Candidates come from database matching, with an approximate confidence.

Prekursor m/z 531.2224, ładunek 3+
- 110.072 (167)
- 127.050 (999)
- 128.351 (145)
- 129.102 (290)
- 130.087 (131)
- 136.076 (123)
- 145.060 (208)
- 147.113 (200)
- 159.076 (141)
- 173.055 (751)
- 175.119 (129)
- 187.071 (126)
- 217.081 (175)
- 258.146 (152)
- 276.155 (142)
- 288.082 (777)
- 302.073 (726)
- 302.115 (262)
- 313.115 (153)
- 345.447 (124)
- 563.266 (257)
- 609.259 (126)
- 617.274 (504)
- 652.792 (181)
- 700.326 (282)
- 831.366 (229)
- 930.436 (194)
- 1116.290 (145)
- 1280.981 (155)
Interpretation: GDDASSEVMHGTEEK - 99%
Precursor mass error: -0.9 ppm
Explained intensity: 61%
Observed mass: 1590.645 Da
Residues whose order the peaks leave open: G1-D2, S5-E7, G11-E13
Fragment matches:
- b3+, 288.08
- b2+, 173.06
- y11++, 617.27
- y1-H2O+, 129.10
- y6+, 700.33
- y5+, 563.27
- y7+, 831.37
- a2+, 145.06
- y1+, 147.11
- y8+, 930.44
- y12++, 652.79
- int SE, 217.08
- immonium H, 110.07
- y2-H2O+, 258.15
- y2+, 276.16
- int AS, 159.08
- y1-NH3+, 130.09
- int DA, 187.07

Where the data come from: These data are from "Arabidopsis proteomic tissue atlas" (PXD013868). The sample was obtained from Arabidopsis thaliana. Conditions of this sample: strain: Columbia-0; genotype: wild type. Protein cleavage by trypsin. The mass spectrometer used was Q Exactive HF, with HCD as the fragmentation method.